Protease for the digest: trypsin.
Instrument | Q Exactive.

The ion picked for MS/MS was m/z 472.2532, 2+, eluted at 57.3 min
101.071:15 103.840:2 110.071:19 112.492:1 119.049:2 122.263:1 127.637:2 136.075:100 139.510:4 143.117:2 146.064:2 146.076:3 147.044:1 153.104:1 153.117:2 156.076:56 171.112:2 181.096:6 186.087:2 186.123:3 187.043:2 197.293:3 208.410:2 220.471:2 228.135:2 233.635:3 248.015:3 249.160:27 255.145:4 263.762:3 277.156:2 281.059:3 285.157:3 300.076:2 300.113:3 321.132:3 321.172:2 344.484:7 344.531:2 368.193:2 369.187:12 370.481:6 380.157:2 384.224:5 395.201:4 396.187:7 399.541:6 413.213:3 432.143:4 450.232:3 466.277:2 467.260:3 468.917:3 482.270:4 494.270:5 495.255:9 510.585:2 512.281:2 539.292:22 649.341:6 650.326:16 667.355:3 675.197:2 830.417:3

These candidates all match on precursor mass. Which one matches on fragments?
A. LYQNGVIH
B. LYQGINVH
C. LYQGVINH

B, LYQGINVH.

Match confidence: firm, 99%
Marked peaks:
y1	156.076
y2	255.145
y3	369.187
y4	482.270
y5	539.292
y6	667.355
y7	830.417
b2	277.156
y6-NH3	650.326
a2	249.160
internal-GI-CO	143.117
internal-GI	171.112
internal-QG	186.087
internal-IN	228.135
internal-GIN	285.157
internal-GINV	384.224
internal-QGIN	413.213
Imm-Q	101.071
Imm-H	110.071
Imm-Y	136.075